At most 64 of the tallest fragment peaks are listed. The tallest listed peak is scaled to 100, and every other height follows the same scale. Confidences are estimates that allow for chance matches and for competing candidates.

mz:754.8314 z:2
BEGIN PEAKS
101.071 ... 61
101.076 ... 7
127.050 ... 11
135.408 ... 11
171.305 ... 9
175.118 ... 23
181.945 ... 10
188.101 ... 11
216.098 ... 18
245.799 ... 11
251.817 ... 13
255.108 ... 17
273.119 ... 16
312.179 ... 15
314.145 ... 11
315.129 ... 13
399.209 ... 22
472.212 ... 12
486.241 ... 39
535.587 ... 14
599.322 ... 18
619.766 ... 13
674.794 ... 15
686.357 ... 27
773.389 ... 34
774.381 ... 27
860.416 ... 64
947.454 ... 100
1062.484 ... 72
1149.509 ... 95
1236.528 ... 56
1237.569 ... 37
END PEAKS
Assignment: GSQSSDSSSSLSSHR
P(correct): 0.99
Modifications: none
Theoretical neutral mass: 1507.6499 Da
Intensity explained: 71%
Backbone bonds with an ion: 12 of 14
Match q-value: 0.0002
What each peak is: immonium Q (101.071), b2-H2O (127.050), y1 (175.118), internal SQ-CO (188.101), internal SQ (216.098), b3-H2O (255.108), b3 (273.119), y2 (312.179), y3 (399.209), y4 (486.241), y5 (599.322), y6 (686.357), y7 (773.389), y8 (860.416), y9 (947.454), y10 (1062.484), y11 (1149.509)

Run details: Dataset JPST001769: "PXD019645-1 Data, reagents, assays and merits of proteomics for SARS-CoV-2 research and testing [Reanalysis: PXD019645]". Digestion: trypsin. Measurements were performed with Orbitrap Fusion Lumos as the instrument.